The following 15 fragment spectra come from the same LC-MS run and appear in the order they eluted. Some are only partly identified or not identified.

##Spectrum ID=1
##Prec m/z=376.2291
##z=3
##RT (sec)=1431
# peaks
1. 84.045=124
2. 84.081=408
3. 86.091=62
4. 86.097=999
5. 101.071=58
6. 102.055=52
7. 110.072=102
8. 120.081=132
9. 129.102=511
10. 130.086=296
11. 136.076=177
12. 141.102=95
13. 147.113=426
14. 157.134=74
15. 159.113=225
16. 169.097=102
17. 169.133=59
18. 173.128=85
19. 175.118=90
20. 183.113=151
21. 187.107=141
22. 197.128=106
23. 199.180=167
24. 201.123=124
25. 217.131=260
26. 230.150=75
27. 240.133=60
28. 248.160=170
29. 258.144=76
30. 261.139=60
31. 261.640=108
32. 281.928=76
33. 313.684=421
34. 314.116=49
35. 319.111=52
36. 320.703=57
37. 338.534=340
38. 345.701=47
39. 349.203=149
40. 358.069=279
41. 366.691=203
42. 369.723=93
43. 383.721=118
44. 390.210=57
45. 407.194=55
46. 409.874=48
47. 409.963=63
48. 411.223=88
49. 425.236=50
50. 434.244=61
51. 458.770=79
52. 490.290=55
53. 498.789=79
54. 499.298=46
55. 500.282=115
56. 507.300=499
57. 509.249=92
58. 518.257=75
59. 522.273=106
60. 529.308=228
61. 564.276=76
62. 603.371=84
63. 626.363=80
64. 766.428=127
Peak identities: 147.113 y1 +K; 248.160 y2 +T; 411.223 y3 +Y; 458.770 y7(2+); 507.300 y8(2+) +P; 338.534 y8(3+); 603.371 b5; 129.102 y1-H2O; 130.086 y1-NH3; 230.150 y2-H2O; 498.789 y8-NH3(2+); 490.290 int PVRH; 84.081 immonium K-NH3; 86.097 immonium L/I; 110.072 immonium H; 136.076 immonium Y
Call: IPVRHLYTK
How sure: fairly confident
Calculated monoisotopic mass: 1125.6659 Da; Backbone bonds with an ion: 6 of 8; Taxon: Mus musculus; Residues whose order the peaks leave open: V3-H5

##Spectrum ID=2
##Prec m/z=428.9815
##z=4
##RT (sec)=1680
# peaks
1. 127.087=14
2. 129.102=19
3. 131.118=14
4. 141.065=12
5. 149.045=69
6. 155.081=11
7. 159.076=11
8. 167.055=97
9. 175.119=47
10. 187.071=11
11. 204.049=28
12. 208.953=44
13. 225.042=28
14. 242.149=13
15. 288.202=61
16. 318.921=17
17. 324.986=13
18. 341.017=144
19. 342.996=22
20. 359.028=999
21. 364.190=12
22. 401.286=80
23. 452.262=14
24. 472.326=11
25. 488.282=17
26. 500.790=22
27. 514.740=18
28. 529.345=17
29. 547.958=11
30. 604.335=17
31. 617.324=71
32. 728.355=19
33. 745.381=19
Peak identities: 175.119 y1 +R; 288.202 y2 +I; 401.286 y3 +L; 472.326 y4 +A; 529.345 y5 +G; 547.958 y14(3+); 187.071 b2 +AD; 159.076 a2
Call: ADNQRLKDENGALIR
How sure: fairly confident
Calculated monoisotopic mass: 1711.8965 Da; Backbone bonds with an ion: 7 of 14; Taxon: Mus musculus; Residues whose order the peaks leave open: N3-N10

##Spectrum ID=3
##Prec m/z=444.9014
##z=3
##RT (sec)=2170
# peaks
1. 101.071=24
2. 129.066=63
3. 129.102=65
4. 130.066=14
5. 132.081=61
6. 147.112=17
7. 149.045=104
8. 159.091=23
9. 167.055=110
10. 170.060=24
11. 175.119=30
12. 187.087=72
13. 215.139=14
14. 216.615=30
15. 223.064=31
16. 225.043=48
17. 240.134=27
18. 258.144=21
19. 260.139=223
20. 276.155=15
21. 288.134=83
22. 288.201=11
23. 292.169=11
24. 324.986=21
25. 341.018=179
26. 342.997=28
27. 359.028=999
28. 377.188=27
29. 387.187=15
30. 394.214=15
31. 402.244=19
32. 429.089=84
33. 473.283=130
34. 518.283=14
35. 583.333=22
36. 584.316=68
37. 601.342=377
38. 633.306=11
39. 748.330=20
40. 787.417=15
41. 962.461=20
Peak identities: 147.112 y1 +K; 276.155 y2 +E; 518.283 y4 +LE; 633.306 y5 +D; 748.330 y6 +D; 962.461 y8 +TI; 129.102 y1-H2O; 258.144 y2-H2O; 130.066 y2-NH3(2+); 387.187 y3-H2O; 215.139 a2
Call: LEKTIDDLEEK
How sure: fairly confident
Calculated monoisotopic mass: 1331.6820 Da; Backbone bonds with an ion: 6 of 10; Taxon: Mus musculus; Residues whose order the peaks leave open: L1-K3, T4-I5, L8-E9
Likely also present: TWQANLR [z=2] - 175.119 y1; 288.134 b2; 288.201 y2; 402.244 y3; 473.283 y4; 601.342 y5; 787.417 y6

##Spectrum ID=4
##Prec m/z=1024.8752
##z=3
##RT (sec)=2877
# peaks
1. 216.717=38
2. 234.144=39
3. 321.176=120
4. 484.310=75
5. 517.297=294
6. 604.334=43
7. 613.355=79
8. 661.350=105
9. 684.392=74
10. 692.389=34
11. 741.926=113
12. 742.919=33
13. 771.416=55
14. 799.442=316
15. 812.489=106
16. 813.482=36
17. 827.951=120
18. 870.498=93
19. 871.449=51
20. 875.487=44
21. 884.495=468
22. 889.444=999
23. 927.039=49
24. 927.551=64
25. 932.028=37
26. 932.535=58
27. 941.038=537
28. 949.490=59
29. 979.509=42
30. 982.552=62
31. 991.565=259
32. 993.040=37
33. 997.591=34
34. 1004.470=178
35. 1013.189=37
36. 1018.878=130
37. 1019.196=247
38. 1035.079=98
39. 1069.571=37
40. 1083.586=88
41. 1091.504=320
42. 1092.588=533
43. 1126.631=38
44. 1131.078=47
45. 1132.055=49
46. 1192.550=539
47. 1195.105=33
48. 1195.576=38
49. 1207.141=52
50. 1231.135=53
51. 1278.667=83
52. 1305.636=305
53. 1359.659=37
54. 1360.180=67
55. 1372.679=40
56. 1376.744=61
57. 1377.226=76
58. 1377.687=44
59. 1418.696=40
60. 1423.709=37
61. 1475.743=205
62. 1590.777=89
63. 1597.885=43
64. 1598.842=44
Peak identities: none made
Call: unassigned

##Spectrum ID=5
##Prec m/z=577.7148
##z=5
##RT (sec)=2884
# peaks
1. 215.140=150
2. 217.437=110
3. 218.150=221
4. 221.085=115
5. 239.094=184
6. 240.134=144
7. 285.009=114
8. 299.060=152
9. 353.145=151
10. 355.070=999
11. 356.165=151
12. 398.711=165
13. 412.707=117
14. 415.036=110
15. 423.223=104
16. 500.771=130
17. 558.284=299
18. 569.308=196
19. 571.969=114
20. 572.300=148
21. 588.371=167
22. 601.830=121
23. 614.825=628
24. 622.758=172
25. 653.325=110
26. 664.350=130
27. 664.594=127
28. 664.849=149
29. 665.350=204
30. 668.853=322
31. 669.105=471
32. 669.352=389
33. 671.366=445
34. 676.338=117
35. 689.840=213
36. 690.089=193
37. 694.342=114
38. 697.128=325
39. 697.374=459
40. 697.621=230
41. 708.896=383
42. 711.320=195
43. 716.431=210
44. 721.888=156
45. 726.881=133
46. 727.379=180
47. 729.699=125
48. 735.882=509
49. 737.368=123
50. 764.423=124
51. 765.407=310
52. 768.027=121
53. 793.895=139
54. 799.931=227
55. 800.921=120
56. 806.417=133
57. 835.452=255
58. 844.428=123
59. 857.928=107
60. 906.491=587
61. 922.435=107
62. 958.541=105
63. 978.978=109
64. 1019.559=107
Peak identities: none made
Call: no peptide assigned

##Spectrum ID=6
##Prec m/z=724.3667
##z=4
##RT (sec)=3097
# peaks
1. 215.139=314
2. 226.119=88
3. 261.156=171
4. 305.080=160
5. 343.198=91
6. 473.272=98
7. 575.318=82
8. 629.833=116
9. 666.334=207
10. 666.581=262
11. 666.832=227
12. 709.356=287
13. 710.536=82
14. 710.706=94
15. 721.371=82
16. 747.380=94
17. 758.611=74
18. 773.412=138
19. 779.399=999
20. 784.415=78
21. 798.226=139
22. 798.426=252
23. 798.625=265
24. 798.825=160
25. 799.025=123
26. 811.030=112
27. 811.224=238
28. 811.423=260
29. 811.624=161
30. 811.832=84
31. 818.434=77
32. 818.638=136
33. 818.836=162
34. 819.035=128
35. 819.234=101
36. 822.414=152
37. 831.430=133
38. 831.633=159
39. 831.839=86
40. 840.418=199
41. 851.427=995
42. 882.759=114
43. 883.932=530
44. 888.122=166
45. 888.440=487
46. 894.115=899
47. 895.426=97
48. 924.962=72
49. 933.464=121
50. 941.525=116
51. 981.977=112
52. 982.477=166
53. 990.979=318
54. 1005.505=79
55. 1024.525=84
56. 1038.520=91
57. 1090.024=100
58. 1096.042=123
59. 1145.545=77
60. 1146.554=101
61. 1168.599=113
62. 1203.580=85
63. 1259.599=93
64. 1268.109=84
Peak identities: 261.156 y2 +NK; 709.356 y18(3+); 1168.599 y20(2+) +PL; 779.399 y20(3+); 822.414 y21(3+) +E; 851.427 y22(3+) +S; 894.115 y23(3+) +Q; 215.139 b2 +TL; 343.198 b3 +Q; 1268.109 y22-NH3(2+)
Call: TLQSEPLPERLEVNGREAEEENLNK
How sure: fairly confident
Calculated monoisotopic mass: 2893.4417 Da; Backbone bonds with an ion: 6 of 24; Taxon: Mus musculus; Residues whose order the peaks leave open: T1-L2, P6-L7, P8-L23, N24-K25

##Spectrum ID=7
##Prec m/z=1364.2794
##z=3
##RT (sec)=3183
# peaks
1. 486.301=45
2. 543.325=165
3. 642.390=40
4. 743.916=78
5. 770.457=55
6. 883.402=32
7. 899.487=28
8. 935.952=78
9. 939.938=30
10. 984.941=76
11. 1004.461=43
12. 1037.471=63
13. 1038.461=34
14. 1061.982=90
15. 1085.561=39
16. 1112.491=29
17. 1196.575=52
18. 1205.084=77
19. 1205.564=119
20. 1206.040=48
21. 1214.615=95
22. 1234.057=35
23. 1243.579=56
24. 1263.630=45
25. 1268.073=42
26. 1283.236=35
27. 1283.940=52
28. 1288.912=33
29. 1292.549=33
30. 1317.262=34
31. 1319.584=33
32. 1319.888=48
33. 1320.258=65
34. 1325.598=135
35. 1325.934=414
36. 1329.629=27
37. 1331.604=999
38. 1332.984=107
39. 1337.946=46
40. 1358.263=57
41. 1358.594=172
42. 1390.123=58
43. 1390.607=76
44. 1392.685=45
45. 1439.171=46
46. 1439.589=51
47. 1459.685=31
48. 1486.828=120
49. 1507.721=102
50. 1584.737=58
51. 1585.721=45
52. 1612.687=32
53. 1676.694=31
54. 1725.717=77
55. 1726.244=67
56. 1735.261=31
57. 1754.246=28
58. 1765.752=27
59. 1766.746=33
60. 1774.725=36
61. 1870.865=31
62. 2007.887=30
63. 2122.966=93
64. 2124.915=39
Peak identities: none made
Call: unassigned

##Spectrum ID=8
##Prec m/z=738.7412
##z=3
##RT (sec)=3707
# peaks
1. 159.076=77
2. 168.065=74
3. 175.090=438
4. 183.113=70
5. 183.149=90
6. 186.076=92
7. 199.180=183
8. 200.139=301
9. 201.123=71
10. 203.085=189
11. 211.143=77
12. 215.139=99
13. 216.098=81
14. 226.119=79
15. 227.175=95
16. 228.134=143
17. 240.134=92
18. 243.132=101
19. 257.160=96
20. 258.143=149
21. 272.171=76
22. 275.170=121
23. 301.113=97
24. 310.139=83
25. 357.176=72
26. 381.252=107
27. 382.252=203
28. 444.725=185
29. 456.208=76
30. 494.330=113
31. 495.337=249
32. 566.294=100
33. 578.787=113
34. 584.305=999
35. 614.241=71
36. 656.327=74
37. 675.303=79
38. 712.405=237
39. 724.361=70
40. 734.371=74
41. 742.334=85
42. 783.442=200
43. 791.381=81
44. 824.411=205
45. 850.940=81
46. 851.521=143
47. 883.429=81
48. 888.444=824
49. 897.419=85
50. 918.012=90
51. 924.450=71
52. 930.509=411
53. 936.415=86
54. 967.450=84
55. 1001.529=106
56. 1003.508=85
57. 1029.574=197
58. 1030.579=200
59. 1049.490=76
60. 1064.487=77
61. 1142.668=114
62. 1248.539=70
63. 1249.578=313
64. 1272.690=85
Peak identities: 734.371 y6; 791.381 y7 +G; 888.444 y8 +P; 444.725 y8(2+); 1001.529 y9 +L; 228.134 b2 +NI; 851.521 b8; 712.405 b13(2+); 275.170 b5-NH3(2+); 200.139 a2; 614.241 int PGSENE
Call: NIKPLLTAFSQLPGSENEKK
How sure: fairly confident
Calculated monoisotopic mass: 2213.2056 Da; Backbone bonds with an ion: 6 of 19; Taxon: Mus musculus; Residues whose order the peaks leave open: N1-I2, K3-A8, F9-Q11, S15-K20

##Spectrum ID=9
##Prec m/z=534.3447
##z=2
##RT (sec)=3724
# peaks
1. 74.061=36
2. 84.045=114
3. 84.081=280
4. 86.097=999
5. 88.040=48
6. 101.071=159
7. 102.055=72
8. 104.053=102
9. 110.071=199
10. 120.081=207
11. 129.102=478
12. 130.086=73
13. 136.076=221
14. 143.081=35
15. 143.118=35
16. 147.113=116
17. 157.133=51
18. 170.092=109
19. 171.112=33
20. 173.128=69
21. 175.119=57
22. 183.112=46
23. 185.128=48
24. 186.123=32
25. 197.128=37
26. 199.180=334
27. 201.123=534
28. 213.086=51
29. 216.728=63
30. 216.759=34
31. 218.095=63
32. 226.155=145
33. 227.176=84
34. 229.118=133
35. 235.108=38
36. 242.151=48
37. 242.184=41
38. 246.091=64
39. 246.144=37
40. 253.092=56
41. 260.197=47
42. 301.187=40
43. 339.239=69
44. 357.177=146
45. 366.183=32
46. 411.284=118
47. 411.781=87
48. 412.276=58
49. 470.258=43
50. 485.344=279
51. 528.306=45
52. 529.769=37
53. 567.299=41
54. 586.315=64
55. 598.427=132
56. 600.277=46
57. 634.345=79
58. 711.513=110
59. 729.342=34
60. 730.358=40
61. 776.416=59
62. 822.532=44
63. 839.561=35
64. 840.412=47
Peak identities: 147.113 y1 +K; 485.344 y4 +IPK; 598.427 y5 +L; 711.513 y6 +L; 357.177 b3 +NLE; 470.258 b4 +L; 129.102 y1-H2O; 130.086 y1-NH3; 339.239 int IPK; 84.045 immonium E-H2O; 84.081 immonium K-NH3; 86.097 immonium L/I; 102.055 immonium E
Call: NLELLIPKK
How sure: leaning

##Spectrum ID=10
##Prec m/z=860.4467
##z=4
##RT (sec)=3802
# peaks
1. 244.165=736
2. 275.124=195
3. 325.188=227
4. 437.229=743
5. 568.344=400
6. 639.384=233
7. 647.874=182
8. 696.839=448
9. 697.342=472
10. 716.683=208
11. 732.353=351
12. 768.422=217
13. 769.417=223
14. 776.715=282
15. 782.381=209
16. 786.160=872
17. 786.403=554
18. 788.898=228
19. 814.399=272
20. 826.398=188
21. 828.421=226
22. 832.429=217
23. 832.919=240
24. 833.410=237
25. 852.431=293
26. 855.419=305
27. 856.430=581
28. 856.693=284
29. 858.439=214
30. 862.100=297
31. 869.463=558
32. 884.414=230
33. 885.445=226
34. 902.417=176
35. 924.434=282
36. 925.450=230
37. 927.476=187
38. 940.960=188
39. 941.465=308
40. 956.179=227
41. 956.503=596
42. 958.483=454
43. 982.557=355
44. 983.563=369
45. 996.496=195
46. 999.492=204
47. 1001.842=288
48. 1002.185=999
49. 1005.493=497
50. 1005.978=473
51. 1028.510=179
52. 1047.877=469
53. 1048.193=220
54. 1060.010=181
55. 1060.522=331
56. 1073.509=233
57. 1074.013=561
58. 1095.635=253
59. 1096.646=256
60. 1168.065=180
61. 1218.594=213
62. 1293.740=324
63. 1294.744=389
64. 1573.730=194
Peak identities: 244.165 y2 +PK; 568.344 y5 +PLN; 639.384 y6 +A; 768.422 y7 +E; 869.463 y8 +T; 982.557 y9 +L; 1095.635 y10 +L; 1293.740 y12 +PT; 437.229 b3 +IWH; 1073.509 b17(2+); 325.188 int PLN; 983.563 y9 M+1; 1074.013 b17(2+) M+1; 1096.646 y10 M+1; 1294.744 y12 M+1
Call: IWHHSFYNELRVAPEEHPTLLTEAPLNPK
How sure: fairly confident
Calculated monoisotopic mass: 3437.7521 Da; Backbone bonds with an ion: 9 of 28; Residues whose order the peaks leave open: I1-H3, H4-H17, P18-T19, P25-N27, P28-K29

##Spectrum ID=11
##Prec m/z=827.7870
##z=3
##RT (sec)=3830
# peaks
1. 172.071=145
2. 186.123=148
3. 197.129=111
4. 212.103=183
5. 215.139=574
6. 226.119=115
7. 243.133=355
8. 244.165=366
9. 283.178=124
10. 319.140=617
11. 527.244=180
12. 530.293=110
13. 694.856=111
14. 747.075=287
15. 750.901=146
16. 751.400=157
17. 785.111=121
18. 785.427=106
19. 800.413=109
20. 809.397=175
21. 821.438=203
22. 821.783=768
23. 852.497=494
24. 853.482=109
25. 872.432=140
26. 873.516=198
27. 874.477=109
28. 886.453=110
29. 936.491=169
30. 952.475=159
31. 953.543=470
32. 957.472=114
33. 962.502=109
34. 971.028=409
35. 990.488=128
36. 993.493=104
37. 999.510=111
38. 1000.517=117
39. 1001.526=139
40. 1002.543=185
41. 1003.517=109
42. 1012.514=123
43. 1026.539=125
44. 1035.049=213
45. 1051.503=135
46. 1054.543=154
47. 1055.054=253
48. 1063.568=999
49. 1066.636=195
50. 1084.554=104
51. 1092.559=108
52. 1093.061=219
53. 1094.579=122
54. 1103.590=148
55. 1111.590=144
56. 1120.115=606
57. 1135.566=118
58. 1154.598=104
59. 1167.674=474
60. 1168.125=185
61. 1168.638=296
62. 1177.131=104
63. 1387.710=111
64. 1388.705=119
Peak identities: 971.028 y16(2+); 1035.049 y17(2+) +Q; 1063.568 y18(2+) +G; 1120.115 y19(2+) +L; 747.075 y19(3+); 243.133 b2 +EL; 1103.590 b19(2+); 1168.125 b20(2+) +E; 962.502 y16-NH3(2+); 1026.539 y17-NH3(2+); 1054.543 y18-H2O(2+); 1055.054 y18-NH3(2+); 1111.590 y19-NH3(2+); 1094.579 b19-H2O(2+); 215.139 a2; 821.783 parent-H2O(3+)
Call: ELLGQGLLLRSLQERNQEQEK
How sure: leaning

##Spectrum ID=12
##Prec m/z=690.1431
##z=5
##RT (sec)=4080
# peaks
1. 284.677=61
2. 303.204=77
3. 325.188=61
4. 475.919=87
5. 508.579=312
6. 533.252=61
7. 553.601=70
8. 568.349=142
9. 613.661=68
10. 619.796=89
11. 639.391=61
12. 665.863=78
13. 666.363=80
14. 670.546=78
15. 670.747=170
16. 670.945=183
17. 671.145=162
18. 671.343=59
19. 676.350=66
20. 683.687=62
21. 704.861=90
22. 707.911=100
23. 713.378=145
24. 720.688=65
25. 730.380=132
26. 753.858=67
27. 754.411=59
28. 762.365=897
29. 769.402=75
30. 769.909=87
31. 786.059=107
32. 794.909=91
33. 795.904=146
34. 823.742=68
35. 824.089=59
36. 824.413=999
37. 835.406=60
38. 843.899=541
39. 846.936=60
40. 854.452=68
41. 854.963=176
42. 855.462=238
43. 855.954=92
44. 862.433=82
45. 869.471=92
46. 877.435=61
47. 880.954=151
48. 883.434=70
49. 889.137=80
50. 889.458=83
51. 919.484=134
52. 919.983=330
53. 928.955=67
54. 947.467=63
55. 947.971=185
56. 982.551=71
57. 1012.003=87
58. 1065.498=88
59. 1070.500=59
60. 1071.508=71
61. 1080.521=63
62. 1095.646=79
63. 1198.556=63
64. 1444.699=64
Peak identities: none made
Call: unknown

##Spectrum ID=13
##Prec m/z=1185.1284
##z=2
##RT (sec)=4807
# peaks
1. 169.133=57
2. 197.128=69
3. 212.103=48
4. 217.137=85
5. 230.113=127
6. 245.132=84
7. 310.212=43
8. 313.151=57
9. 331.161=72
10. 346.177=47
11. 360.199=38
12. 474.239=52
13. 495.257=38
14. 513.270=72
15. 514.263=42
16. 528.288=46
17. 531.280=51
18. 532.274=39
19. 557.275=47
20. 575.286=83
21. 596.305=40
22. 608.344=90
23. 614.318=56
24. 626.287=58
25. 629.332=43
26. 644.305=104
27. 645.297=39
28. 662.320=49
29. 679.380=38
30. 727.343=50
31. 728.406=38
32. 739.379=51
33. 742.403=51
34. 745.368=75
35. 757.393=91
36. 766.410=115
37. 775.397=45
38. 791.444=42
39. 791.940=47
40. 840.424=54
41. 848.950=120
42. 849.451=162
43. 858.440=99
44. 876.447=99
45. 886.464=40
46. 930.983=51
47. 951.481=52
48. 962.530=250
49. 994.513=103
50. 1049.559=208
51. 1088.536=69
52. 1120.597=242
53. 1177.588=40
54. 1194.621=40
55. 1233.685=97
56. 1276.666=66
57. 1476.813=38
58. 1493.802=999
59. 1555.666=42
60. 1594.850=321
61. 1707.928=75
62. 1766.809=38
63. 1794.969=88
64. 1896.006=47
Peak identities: 608.344 y5; 679.380 y6 +A; 766.410 y7 +S; 962.530 y9 +PV; 1049.559 y10 +S; 1120.597 y11 +A; 1233.685 y12 +I; 1493.802 y14 +PY; 1594.850 y15 +T; 1707.928 y16 +L; 1794.969 y17 +S; 1896.006 y18 +T; 245.132 b2 +MI; 346.177 b3 +T; 474.239 b4 +Q; 575.286 b5 +T; 662.320 b6 +S; 775.397 b7 +L; 876.447 b8 +T; 557.275 b5-H2O; 644.305 b6-H2O; 645.297 b6-NH3; 757.393 b7-H2O; 858.440 b8-H2O; 217.137 a2; 169.133 int PV-CO; 197.128 int PV; 212.103 int TQ-H2O; 230.113 int TQ; 313.151 int TQT-H2O; 331.161 int TQT; 532.274 int PYIAS; 629.332 int PYIASP
Call: MITQTSLTPYIASPVSAYQVAK
How sure: confident
Calculated monoisotopic mass: 2368.2348 Da; Backbone bonds with an ion: 14 of 21; Residues whose order the peaks leave open: M1-I2, P9-Y10, P14-V15, Y18-K22

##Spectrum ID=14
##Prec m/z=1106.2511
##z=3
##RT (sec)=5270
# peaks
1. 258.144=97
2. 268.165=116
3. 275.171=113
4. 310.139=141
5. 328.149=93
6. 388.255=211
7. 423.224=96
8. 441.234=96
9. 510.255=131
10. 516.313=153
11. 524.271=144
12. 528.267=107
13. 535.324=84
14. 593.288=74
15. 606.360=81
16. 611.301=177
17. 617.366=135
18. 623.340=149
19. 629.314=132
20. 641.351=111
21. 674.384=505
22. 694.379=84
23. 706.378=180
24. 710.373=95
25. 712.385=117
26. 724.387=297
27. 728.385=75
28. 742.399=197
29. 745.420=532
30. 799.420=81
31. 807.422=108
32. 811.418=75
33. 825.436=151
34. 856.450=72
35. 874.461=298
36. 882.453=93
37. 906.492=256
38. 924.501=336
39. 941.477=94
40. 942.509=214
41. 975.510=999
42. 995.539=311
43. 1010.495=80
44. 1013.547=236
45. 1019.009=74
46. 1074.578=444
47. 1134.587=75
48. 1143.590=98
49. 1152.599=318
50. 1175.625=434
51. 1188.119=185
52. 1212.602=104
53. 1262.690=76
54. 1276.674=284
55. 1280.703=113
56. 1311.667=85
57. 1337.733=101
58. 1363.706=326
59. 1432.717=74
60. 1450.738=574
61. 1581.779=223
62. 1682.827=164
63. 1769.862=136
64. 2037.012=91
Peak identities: none made
Call: unknown

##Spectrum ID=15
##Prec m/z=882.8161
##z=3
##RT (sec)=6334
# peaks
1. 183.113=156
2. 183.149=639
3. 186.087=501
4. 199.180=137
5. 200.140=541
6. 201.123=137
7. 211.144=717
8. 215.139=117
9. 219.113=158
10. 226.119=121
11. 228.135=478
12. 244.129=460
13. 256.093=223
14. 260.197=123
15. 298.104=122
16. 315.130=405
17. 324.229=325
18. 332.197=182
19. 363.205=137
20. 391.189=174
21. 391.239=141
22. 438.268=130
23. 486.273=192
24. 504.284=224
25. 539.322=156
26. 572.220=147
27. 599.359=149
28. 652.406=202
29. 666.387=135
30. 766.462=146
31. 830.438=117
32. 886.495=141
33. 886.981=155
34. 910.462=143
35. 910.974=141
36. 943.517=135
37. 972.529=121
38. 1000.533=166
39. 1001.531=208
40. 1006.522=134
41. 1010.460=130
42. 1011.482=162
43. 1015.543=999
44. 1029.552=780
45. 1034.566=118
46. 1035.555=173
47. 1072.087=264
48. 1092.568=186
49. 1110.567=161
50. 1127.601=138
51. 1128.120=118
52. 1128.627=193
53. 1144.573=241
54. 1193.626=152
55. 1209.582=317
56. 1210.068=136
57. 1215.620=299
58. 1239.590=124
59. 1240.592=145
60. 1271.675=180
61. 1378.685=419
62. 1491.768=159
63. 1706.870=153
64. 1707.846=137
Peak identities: 972.529 y9; 1029.552 y10 +G; 1144.573 y11 +D; 1215.620 y12 +A; 1378.685 y13 +Y; 1491.768 y14 +I; 1706.870 y16 +SQ; 910.462 y17(2+) +L; 1015.543 y19(2+) +PI; 1072.087 y20(2+) +L; 1128.627 y21(2+) +L; 244.129 b3 +TAA; 504.284 b5 +FL; 226.119 b3-H2O; 486.273 b5-H2O; 599.359 b6-H2O; 324.229 int LLP; 332.197 int AFL; 539.322 int PILSQ; 652.406 int PILSQI
Call: TAAFLLPILSQIYADGPGEALRAMK
How sure: confident
Calculated monoisotopic mass: 2645.4251 Da; Backbone bonds with an ion: 12 of 24; Taxon: Mus musculus; Residues whose order the peaks leave open: T1-A3, P7-I8, S10-Q11, P17-K25

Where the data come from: The specimen is from Mus musculus. Sample details: strain: NRAS-mutated mouse melanoma cells; material: cultured melanoma cells; medium: HAM F-12 with 10% fetal bovine serum; extract: anti-ARAF immunoprecipitation, on-bead tryptic digest. The peptides come from proteins digested with trypsin. The measurements used Q Exactive HF-X as the mass spectrometer and HCD for fragmentation.